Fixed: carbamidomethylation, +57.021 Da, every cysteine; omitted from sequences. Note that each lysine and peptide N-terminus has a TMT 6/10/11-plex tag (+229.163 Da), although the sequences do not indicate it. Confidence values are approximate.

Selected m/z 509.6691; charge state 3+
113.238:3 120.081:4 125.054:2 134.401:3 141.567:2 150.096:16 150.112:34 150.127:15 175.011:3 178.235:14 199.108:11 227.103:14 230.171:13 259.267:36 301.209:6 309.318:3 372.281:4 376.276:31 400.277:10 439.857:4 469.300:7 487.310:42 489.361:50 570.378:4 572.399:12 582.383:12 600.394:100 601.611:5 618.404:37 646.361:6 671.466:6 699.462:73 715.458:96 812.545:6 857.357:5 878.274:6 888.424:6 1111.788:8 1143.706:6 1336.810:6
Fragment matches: 376.276 is y1 +K; 489.361 is y2 +L; 618.404 is y3 +E; 715.458 is y4 +P; 301.209 is b1 +A; 400.277 is b2 +V; 487.310 is b3 +S; 600.394 is b4 +L; 699.462 is b5 +V; 812.545 is b6 +L; 469.300 is b3-H2O; 582.383 is b4-H2O; 372.281 is a2; 572.399 is a4; 671.466 is a5; 199.108 is int PE-CO; 227.103 is int PE; 230.171 is tag ion
Peptide candidates:
- AVSLVLPELK: 99%
Chemical formula: C66[13C]8H129N13[15N]2O18
Calculated mass: 1525.9849 Da
Error: +0.4 ppm
Explained intensity: 73%
Taxon: Bacillus subtilis
Neutral mass: 1525.985 Da

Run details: Biological source: Bacillus subtilis PY79. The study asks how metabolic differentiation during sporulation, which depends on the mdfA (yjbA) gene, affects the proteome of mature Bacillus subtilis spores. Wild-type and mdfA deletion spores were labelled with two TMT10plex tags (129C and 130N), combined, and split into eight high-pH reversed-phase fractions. Recorded for this sample: strain: PY79; material: mature spores; extract: high pH reversed-phase peptide fraction; fraction: 6. Peptides were produced with trypsin as the protease. Instrument used: Orbitrap Fusion.